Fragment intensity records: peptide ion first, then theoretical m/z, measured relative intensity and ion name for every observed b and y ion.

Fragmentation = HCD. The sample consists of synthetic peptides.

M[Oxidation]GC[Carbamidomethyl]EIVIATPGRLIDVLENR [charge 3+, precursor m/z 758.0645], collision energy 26
<pre>
175.1190/9 [y1]
205.0641/86 [b2]
289.1619/52 [y2]
365.0948/212 [b3]
494.1374/195 [b4]
531.2885/11 [y4]
592.8409/8 [y10(2+)]
607.2214/218 [b5]
630.3569/95 [y5]
641.3673/294 [y11(2+)]
691.8912/313 [y12(2+)]
706.2899/150 [b6]
707.8627/8 [b13(2+)]
727.4097/582 [y13(2+)]
745.3839/48 [y6]
764.4047/9 [b14(2+)]
783.9517/807 [y14(2+)]
819.3739/82 [b7]
821.9182/10 [b15(2+)]
833.4860/999 [y15(2+)]
858.4680/11 [y7]
890.0280/369 [y16(2+)]
954.5493/362 [y17(2+)]
991.4587/36 [b9]
1034.5646/143 [y18(2+)]
1063.0753/111 [y19(2+)]
</pre>

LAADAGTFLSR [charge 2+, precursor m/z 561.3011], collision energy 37
<pre>
175.1190/205 [y1]
185.1284/900 [b2]
256.1656/80 [b3]
262.1510/88 [y2]
371.1925/80 [b4]
375.2350/98 [y3]
442.2296/9 [b5]
522.3035/195 [y4]
623.3511/161 [y5]
680.3726/683 [y6]
751.4097/999 [y7]
866.4366/560 [y8]
937.4738/797 [y9]
1008.5109/364 [y10]
</pre>

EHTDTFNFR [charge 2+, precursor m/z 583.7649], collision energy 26
<pre>
175.1190/53 [y1]
267.1088/739 [b2]
322.1874/49 [y2]
368.1565/93 [b3]
436.2303/88 [y3]
450.7141/4 [y7(2+)]
483.1834/37 [b4]
519.2436/346 [y8(2+)]
583.2987/193 [y4]
684.3464/250 [y5]
731.2995/7 [b6]
799.3734/360 [y6]
845.3424/14 [b7]
900.4210/999 [y7]
992.4108/10 [b8]
1037.4799/4 [y8]
</pre>

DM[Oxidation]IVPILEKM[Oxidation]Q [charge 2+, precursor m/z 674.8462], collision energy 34
<pre>
147.0764/40 [y1]
263.0696/999 [b2]
294.1118/53 [y2]
376.1537/589 [b3]
422.2068/125 [y3]
437.7388/21 [y7(2+)]
475.2221/61 [b4]
551.2494/61 [y4]
572.2748/3 [b5]
664.3334/57 [y5]
685.3589/2 [b6]
777.4175/10 [y6]
798.4430/2 [b7]
874.4703/319 [y7]
973.5387/33 [y8]
1086.6228/11 [y9]
</pre>

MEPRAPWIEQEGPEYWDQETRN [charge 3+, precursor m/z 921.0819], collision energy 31
<pre>
133.0608/41 [y1]
261.0904/421 [b2]
289.1619/187 [y2]
341.6707/12 [b6(2+)]
390.2096/424 [y3]
434.7104/69 [b7(2+)]
474.7121/29 [y7(2+)]
491.2524/95 [b8(2+)]
514.2442/169 [b4]
519.2521/305 [y4]
555.7737/123 [b9(2+)]
585.2814/217 [b5]
619.8030/98 [b10(2+)]
647.3107/680 [y5]
669.2914/400 [y10(2+)]
682.3341/51 [b6]
684.3243/95 [b11(2+)]
697.8022/172 [y11(2+)]
712.8350/49 [b12(2+)]
761.3614/12 [b13(2+)]
762.3235/921 [y12(2+)]
762.3376/921 [y6]
825.8827/55 [b14(2+)]
868.4134/518 [b7]
907.4143/23 [b15(2+)]
948.4170/999 [y7]
981.4975/568 [b8]
1000.4540/20 [b16(2+)]
1110.5400/500 [b9]
1111.4803/714 [y8]
1238.5986/197 [b10]
1240.5229/136 [y9]
1251.0776/152 [y20(2+)]
1315.5990/14 [y21(2+)]
1337.5757/429 [y10]
1367.6412/293 [b11]
1394.5972/501 [y11]
1424.6627/296 [b12]
1523.6398/135 [y12]
1650.7581/27 [b14]
1651.6984/56 [y13]
1780.7408/23 [y14]
</pre>

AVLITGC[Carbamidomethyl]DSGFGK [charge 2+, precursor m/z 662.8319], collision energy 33
<pre>
147.1128/31 [y1]
171.1128/705 [b2]
204.1343/107 [y2]
284.1969/833 [b3]
351.2027/87 [y3]
385.6605/12 [y7(2+)]
397.2809/57 [b4]
408.2242/113 [y4]
414.1713/6 [y8(2+)]
464.6951/51 [y9(2+)]
495.2562/204 [y5]
498.3286/33 [b5]
521.2371/20 [y10(2+)]
577.7792/8 [y11(2+)]
610.2831/88 [y6]
715.3807/3 [b7]
770.3138/95 [y7]
827.3352/452 [y8]
928.3829/999 [y9]
1041.4669/308 [y10]
1154.5510/151 [y11]
</pre>

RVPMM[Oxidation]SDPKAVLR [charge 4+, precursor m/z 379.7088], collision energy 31
<pre>
175.1190/561 [y1]
177.1184/48 [b3(2+)]
256.1768/999 [b2]
288.2030/210 [y2]
293.7054/79 [y5(2+)]
316.1564/48 [b5(2+)]
342.2318/946 [y6(2+)]
353.2296/46 [b3]
387.2714/114 [y3]
443.2613/120 [y8(2+)]
458.3085/768 [y4]
484.2701/549 [b4]
516.7789/154 [y9(2+)]
582.2992/39 [y10(2+)]
586.4035/341 [y5]
631.3054/45 [b5]
683.4563/266 [y6]
798.4832/24 [y7]
885.5153/32 [y8]
</pre>

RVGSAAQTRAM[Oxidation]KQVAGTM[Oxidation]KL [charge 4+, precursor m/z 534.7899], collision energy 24
<pre>
132.1019/141 [y1]
260.1969/81 [y2]
425.2313/42 [b12(3+)]
432.2364/114 [y8(2+)]
464.2596/81 [b9(2+)]
467.9175/398 [b13(3+)]
471.2674/85 [b5]
500.9403/725 [b14(3+)]
508.2799/62 [y4]
524.6193/324 [b15(3+)]
532.2850/54 [y14(3+)]
542.3045/52 [b6]
565.3014/398 [y5]
573.2958/222 [b11(2+)]
626.3209/205 [b18(3+)]
636.3385/602 [y6]
637.3433/999 [b12(2+)]
669.0192/274 [b19(3+)]
701.3726/165 [b13(2+)]
735.4069/299 [y7]
</pre>

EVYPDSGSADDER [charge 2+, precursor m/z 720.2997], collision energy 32
<pre>
175.1190/55 [y1]
229.1183/481 [b2]
304.1616/401 [y2]
392.1816/26 [b3]
419.1885/95 [y3]
476.1862/3 [y9(2+)]
524.7125/638 [y10(2+)]
534.2155/43 [y4]
605.2526/69 [y5]
606.2442/284 [y11(2+)]
692.2845/76 [y6]
749.3060/176 [y7]
836.3381/455 [y8]
951.3650/295 [y9]
1048.4177/999 [y10]
1211.4811/103 [y11]
</pre>

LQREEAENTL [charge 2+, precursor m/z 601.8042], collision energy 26
<pre>
132.1019/89 [y1]
233.1496/439 [y2]
242.1499/77 [b2]
328.6718/5 [b5(2+)]
347.1925/84 [y3]
364.1903/28 [b6(2+)]
398.2510/59 [b3]
428.7116/123 [b7(2+)]
476.2351/32 [y4]
485.7331/398 [b8(2+)]
536.2569/999 [b9(2+)]
545.2622/13 [y9(2+)]
547.2722/18 [y5]
656.3362/260 [b5]
727.3734/368 [b6]
805.3574/7 [y7]
856.4159/943 [b7]
961.4585/103 [y8]
970.4589/862 [b8]
1071.5065/196 [b9]
1089.5171/30 [y9]
</pre>

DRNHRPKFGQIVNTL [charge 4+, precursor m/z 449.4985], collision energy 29
<pre>
132.1019/999 [y1]
233.1496/276 [y2]
340.1728/73 [b5(2+)]
370.1968/30 [b9(3+)]
412.8830/147 [b10(3+)]
450.5777/936 [b11(3+)]
452.7466/82 [b7(2+)]
483.6005/373 [b12(3+)]
521.6148/671 [b13(3+)]
554.7916/35 [b9(2+)]
555.2974/138 [b14(3+)]
618.8209/522 [b10(2+)]
675.3629/667 [b11(2+)]
724.8971/483 [b12(2+)]
776.3911/69 [b6]
781.9186/350 [b13(2+)]
</pre>

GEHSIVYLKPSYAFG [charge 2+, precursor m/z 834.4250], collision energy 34
<pre>
223.1077/372 [y2]
324.1302/859 [b3]
411.1623/999 [b4]
524.2463/414 [b5]
623.3148/510 [b6]
641.2930/486 [y6]
769.3879/220 [y7]
786.3781/389 [b7]
899.4622/242 [b8]
1045.5353/139 [y9]
1144.6038/133 [y10]
</pre>

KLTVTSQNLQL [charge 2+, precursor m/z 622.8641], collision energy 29
<pre>
132.1019/128 [y1]
242.1863/88 [b2]
260.1605/533 [y2]
343.2340/150 [b3]
373.2445/47 [y3]
379.7240/34 [b7(2+)]
436.7455/481 [b8(2+)]
442.3024/371 [b4]
487.2875/27 [y4]
493.2875/411 [b9(2+)]
543.3501/245 [b5]
557.3168/61 [b10(2+)]
615.3461/15 [y5]
630.3821/89 [b6]
702.3781/15 [y6]
758.4407/309 [b7]
803.4258/34 [y7]
872.4836/999 [b8]
902.4942/10 [y8]
985.5677/779 [b9]
1003.5419/8 [y9]
1113.6262/99 [b10]
</pre>

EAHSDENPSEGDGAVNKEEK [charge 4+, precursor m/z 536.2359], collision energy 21
<pre>
147.1128/8 [y1]
276.1554/41 [y2]
392.1488/149 [b7(2+)]
392.5228/17 [y11(3+)]
437.7351/21 [y8(2+)]
440.6752/75 [b8(2+)]
453.8844/999 [y13(3+)]
484.1912/124 [b9(2+)]
491.8987/37 [y14(3+)]
495.2485/36 [y9(2+)]
523.7593/382 [y10(2+)]
540.2049/61 [b5]
548.7125/20 [b10(2+)]
588.2806/472 [y11(2+)]
631.7966/263 [y12(2+)]
669.2474/83 [b6]
680.3230/467 [y13(2+)]
783.2904/388 [b7]
</pre>